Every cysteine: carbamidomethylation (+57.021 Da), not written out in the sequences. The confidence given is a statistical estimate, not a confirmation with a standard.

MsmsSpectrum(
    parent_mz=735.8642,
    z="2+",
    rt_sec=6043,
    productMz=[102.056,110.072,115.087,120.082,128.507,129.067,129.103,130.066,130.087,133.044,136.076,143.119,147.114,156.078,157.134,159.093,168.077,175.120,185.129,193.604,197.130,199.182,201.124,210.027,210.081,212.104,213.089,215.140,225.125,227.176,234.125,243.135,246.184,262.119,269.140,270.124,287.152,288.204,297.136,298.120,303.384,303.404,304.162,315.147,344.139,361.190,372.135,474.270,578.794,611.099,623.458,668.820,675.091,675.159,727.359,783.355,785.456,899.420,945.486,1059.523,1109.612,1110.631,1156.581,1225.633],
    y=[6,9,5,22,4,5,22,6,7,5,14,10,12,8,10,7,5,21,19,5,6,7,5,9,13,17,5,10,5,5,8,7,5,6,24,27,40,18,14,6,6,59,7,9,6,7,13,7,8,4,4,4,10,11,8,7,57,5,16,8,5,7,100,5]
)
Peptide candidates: {"QWPNCPTIGEIR": "confident, 99%"}
Modified residues: only the fixed ones
Monoisotopic mass: 1469.7085 Da
Share of listed intensity explained: 42%
Source protein: Cathepsin B, isoform A (CtsB, Q9VY87)
Species: Drosophila melanogaster
Precursor neutral mass: 1469.714 Da
Order not shown by the fragments: Q1-W2, P6-I8, G9-E10
Fragment matches: y1 +R (175.120) | y2 +I (288.204) | y4 +GE (474.270) | y7 +PTI (785.456) | y8 +C (945.486) | y9 +N (1059.523) | y10 +P (1156.581) | y10^2+ (578.794) | b2 +QW (315.147) | b2-18 (297.136) | b2-17 (298.120) | a2 (287.152) | precursor-17^2+ (727.359) | internal-PNC (372.135) | immonium E (102.056) | immonium C(cam) (133.044) | immonium W (159.093)

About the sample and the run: The sample comes from Drosophila melanogaster. Digestion of the proteins employed trypsin. Fragmentation technique: HCD.